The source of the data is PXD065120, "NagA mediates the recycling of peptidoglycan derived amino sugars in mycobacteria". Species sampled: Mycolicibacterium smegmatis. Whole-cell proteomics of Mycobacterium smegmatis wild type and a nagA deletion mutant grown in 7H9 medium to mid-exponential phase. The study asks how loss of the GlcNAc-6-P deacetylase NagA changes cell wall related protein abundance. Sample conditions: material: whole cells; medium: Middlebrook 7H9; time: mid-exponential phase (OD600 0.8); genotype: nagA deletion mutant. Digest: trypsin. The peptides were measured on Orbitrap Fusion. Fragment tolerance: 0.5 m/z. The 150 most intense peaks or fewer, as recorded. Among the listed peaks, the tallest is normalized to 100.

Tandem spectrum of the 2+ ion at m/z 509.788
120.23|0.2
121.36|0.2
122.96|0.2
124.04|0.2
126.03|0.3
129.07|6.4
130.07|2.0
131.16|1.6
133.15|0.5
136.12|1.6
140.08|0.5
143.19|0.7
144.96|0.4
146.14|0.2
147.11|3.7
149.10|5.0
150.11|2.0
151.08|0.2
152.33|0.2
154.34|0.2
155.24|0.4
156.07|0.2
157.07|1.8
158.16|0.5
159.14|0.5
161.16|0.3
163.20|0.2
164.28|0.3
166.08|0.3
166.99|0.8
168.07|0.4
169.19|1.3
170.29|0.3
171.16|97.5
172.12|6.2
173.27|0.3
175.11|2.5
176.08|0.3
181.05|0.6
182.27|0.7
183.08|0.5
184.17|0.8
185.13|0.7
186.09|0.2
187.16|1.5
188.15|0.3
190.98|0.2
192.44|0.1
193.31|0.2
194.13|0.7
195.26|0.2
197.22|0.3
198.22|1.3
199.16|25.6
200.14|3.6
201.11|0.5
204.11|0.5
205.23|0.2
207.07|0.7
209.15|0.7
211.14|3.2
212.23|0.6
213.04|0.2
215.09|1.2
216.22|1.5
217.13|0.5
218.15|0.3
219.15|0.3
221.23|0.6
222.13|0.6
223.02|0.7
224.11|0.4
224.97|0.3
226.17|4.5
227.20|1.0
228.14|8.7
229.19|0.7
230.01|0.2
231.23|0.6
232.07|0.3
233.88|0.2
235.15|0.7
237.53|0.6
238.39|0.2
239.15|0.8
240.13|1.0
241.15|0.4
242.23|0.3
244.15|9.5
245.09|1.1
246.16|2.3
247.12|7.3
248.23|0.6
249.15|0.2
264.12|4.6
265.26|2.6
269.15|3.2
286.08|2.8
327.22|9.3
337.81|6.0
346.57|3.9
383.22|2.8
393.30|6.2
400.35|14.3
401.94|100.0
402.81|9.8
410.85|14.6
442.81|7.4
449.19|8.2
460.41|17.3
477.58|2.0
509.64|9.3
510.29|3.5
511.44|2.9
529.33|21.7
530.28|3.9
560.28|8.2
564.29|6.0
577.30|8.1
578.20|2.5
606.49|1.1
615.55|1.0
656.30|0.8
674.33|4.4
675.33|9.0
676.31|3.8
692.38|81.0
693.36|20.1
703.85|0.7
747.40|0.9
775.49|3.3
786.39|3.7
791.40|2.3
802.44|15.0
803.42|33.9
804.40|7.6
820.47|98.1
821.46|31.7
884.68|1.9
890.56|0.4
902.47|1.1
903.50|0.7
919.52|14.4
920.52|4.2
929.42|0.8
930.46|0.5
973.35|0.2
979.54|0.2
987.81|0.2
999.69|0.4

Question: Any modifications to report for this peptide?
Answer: Modifications to report: none.

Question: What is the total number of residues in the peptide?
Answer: It has 8 residues.

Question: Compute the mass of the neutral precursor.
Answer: That works out to 1017.561 Da: (m/z − 1.00728) × 2.

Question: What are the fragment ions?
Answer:
147.11: y1 +K
244.15: y2 +P
400.35: y3 +R
529.33: y4 +E
692.38: y5 +Y
820.47: y6 +Q
410.85: y6²⁺
919.52: y7 +V
460.41: y7²⁺
199.16: b2 +VV
327.22: b3 +Q
775.49: b6 +YER
129.07: y1-H2O
226.17: y2-H2O
383.22: y3-NH3
674.33: y5-H2O
675.33: y5-NH3
802.44: y6-H2O
803.42: y6-NH3
401.94: y6-H2O²⁺
171.16: a2
530.28: y4+i
676.31: y5-NH3+i
693.36: y5+i
804.40: y6-NH3+i
821.46: y6+i
920.52: y7+i

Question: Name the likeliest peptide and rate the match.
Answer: VVQYERPK
Confidence: firm, 99%

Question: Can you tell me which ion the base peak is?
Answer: m/z 401.94 = y6-H2O²⁺; the last 6 residues (QYERPK), charge 2+ after loss of water.

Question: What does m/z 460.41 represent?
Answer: The ion y7²⁺ gives the peak at m/z 460.41; it corresponds to the last 7 residues (VQYERPK), charge 2+.

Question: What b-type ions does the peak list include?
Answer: b2, b3 and b6.